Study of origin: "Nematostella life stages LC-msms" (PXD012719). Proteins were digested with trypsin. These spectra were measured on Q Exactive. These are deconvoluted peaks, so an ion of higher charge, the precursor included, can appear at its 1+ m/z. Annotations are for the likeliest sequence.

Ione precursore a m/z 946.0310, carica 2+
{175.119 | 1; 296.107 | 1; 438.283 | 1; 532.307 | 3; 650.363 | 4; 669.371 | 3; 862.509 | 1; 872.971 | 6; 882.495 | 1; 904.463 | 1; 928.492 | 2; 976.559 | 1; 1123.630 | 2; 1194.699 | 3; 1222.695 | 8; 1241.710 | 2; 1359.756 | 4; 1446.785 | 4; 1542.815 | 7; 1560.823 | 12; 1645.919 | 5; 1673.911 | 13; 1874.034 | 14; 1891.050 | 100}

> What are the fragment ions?
532.307  y5
669.371  y6
1241.710  y11
438.283  b4
650.363  b6
862.509  b8
976.559  b9
1123.630  b10
1222.695  b11
1359.756  b12
1446.785  b13
1560.823  b14
1673.911  b15
872.971  b16++
1542.815  b14-H2O
1194.699  a11
1645.919  a15
1891.050  parent

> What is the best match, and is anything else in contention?
#1 APIRPDLVNFVHSNIAK [confident]

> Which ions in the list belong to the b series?
b4, b6, b8, b9, b10, b11, b12, b13, b14, b15 and b16.

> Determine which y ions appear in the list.
y5, y6 and y11.